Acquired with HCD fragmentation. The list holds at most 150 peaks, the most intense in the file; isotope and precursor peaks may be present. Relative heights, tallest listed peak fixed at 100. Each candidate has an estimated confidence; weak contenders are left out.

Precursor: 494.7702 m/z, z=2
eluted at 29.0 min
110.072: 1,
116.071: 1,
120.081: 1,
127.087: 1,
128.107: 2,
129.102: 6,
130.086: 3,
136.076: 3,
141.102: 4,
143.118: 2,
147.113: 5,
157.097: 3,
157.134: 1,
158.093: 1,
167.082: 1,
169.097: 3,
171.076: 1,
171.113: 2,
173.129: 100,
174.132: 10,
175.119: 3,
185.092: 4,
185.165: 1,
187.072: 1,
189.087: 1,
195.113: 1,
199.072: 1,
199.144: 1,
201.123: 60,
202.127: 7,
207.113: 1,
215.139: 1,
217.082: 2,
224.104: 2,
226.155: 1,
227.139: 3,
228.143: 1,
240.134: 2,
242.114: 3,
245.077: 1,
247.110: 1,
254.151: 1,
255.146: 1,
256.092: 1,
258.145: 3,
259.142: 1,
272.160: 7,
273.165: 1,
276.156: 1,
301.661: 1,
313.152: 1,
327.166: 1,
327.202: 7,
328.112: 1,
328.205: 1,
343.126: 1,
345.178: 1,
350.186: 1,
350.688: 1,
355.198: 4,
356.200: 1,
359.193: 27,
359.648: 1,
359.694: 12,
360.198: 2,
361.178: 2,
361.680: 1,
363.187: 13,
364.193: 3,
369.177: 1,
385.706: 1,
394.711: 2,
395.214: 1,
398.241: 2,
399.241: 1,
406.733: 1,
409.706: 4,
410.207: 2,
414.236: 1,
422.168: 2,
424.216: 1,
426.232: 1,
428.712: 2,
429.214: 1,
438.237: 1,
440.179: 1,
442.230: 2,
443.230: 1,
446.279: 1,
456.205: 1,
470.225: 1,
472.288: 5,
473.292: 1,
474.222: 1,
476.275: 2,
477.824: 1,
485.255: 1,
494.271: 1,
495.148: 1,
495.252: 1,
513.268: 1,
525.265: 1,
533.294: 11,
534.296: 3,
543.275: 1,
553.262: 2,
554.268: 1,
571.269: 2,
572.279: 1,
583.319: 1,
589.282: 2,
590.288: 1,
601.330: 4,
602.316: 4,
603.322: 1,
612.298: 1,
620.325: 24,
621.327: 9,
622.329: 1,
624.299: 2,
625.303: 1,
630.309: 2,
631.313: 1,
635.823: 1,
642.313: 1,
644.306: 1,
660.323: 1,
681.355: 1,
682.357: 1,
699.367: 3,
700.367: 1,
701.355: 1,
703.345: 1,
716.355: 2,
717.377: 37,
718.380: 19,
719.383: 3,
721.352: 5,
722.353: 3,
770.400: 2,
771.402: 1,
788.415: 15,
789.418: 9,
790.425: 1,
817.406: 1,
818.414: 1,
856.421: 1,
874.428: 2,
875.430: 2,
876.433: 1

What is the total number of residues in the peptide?
Residues: 10.

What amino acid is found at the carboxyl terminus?
Lysine (K)

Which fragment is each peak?
147.113: y1 | 276.156: y2 | 363.187: y3 | 476.275: y4 | 533.294: y5 | 620.325: y6 | 717.377: y7 | 359.193: y7 2+ | 788.415: y8 | 394.711: y8 2+ | 201.123: b2 | 272.160: b3 | 513.268: b6 | 129.102: y1-H2O | 130.086: y1-NH3 | 258.145: y2-H2O | 345.178: y3-H2O | 602.316: y6-H2O | 301.661: y6-H2O 2+ | 699.367: y7-H2O | 350.186: y7-H2O 2+ | 770.400: y8-H2O | 385.706: y8-H2O 2+ | 254.151: b3-H2O | 438.237: b5-H2O | 173.129: a2 | 141.102: internal AP-CO | 143.118: internal GI-CO | 157.097: internal PS-CO | 167.082: internal PS-H2O | 169.097: internal AP | 171.113: internal GI | 185.092: internal PS | 189.087: internal SE-CO | 199.072: internal SE-H2O | 217.082: internal SE | 224.104: internal PSG-H2O | 242.114: internal PSG | 313.152: internal APSG | 355.198: internal PSGI | 442.230: internal PSGIS | 571.269: internal PSGISE | 174.132: a2 isotope | 202.127: b2 isotope | 273.165: b3 isotope | 350.688: y7-H2O 2+ isotope | 356.200: internal PSGI isotope | 359.694: y7 2+ isotope | 360.198: y7 2+ 2nd isotope | 364.193: y3 isotope | 395.214: y8 2+ isotope | 443.230: internal PSGIS isotope | 534.296: y5 isotope | 603.322: y6-H2O isotope | 621.327: y6 isotope | 622.329: y6 2nd isotope | 700.367: y7-H2O isotope | 718.380: y7 isotope | 719.383: y7 2nd isotope | 771.402: y8-H2O isotope | 789.418: y8 isotope | 790.425: y8 2nd isotope

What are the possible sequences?
  SLAPSGISEK	0.99

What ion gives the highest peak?
That's a2 at m/z 173.129, in other words the first 2 residues (SL), charge 1+, minus CO.

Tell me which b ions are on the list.
b2, b3 and b6.

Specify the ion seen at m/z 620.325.
m/z: 620.325 | Ion: y6 | Description: the last 6 residues (SGISEK), charge 1+